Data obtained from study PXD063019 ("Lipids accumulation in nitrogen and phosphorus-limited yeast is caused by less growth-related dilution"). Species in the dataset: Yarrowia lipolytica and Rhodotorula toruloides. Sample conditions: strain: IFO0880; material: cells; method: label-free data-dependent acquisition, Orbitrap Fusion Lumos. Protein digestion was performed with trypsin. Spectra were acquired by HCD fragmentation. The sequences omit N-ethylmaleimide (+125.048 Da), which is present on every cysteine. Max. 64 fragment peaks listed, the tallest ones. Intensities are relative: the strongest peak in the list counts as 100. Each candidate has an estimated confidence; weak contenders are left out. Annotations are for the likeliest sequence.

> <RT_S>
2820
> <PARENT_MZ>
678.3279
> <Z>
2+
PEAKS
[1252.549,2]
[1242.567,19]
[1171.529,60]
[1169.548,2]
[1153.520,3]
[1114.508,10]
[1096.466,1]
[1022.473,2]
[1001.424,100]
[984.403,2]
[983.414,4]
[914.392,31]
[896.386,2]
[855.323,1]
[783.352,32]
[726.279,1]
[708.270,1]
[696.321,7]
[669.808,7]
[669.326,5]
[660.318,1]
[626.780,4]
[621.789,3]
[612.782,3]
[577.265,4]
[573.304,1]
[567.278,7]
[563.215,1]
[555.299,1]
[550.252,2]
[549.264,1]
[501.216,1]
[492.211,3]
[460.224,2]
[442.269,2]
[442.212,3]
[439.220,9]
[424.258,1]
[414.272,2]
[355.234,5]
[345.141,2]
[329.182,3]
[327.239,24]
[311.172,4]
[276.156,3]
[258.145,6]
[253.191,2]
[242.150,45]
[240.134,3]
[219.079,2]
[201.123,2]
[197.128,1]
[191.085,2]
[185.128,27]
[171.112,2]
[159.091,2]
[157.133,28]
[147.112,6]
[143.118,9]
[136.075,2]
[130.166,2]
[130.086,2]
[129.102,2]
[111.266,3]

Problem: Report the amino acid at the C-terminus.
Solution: Residue: lysine (K).

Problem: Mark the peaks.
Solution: 147.112: y1, 276.156: y2, 439.220: y3, 567.278: y4, 696.321: y5, 783.352: y6, 914.392: y7, 1001.424: y8, 501.216: y8^2, 1114.508: y9, 1171.529: y10, 1242.567: y11, 621.789: y11^2, 185.128: b2, 242.150: b3, 355.234: b4, 442.269: b5, 573.304: b6, 129.102: y1-H2O, 130.086: y1-NH3, 258.145: y2-H2O, 549.264: y4-H2O, 550.252: y4-NH3, 896.386: y7-H2O, 983.414: y8-H2O, 984.403: y8-NH3, 492.211: y8-H2O^2, 1153.520: y10-H2O, 577.265: y10-H2O^2, 612.782: y11-H2O^2, 424.258: b5-H2O, 555.299: b6-H2O, 157.133: a2, 327.239: a4, 414.272: a5, 669.326: precursor-H2O^2, 143.118: internal GL-CO, 171.112: internal GL, 191.085: internal SM-CO, 201.123: internal LS, 219.079: internal SM, 329.182: internal AGLS, 345.141: internal SEQ, 136.075: immonium Y

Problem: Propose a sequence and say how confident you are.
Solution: LAGLSMSEQYEK, 99%

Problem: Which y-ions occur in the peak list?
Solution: y1, y2, y3, y4, y5, y6, y7, y8, y9, y10 and y11.

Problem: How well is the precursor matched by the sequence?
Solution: Error -1.9 ppm vs. calculated m/z 678.3292.